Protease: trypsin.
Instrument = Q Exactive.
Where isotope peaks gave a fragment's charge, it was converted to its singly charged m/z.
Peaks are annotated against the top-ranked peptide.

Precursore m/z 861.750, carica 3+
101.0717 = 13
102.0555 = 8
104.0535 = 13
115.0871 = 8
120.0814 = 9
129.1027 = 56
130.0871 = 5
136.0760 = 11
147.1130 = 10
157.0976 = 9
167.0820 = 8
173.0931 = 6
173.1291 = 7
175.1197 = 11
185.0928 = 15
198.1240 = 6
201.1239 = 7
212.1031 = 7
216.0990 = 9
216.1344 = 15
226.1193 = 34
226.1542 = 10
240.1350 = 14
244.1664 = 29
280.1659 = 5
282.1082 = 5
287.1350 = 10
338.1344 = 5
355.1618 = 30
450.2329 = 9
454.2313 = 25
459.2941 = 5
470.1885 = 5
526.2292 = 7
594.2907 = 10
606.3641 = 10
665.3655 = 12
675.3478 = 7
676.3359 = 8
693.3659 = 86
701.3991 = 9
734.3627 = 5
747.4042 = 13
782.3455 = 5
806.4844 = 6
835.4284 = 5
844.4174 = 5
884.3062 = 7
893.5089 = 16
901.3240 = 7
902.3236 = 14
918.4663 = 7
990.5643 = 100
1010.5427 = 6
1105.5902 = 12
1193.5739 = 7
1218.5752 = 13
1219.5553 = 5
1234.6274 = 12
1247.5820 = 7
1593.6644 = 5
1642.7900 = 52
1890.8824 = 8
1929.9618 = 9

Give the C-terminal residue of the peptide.
Lysine [K].

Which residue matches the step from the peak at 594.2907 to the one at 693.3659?
The spacing comes out at 99.0752. That corresponds to valine (V), residue mass 99.0684.

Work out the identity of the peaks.
* 101.0717 = imm(Q)
* 102.0555 = imm(E)
* 104.0535 = imm(M)
* 120.0814 = imm(F)
* 129.1027 = y1-H2O
* 130.0871 = y1-NH3
* 147.1130 = y1
* 157.0976 = internal PS-CO
* 167.0820 = internal PS-H2O
* 173.1291 = internal SI-CO
* 185.0928 = internal PS
* 198.1240 = internal PQ-CO
* 201.1239 = internal SI
* 216.1344 = internal SK
* 226.1193 = internal PQ
* 226.1542 = y2-H2O
* 240.1350 = b2
* 244.1664 = y2
* 355.1618 = internal PQE
* 450.2329 = internal SFSK
* 454.2313 = internal PQEV
* 459.2941 = y4
* 526.2292 = internal PQENG
* 594.2907 = b5
* 606.3641 = y5
* 665.3655 = a6
* 675.3478 = b6-H2O
* 676.3359 = b6-NH3
* 693.3659 = b6
* 806.4844 = y7
* 893.5089 = y8
* 918.4663 = b8
* 990.5643 = y9
* 1105.5902 = y10
* 1218.5752 = b11
* 1234.6274 = y11
* 1593.6644 = b14
* 1890.8824 = b17

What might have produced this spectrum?
  [Gln->pyro-Glu]-QKPQEVPQENGMEDPSISFSKPK (firm, 99%)

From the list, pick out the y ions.
y1, y2, y4, y5, y7, y8, y9, y10 and y11.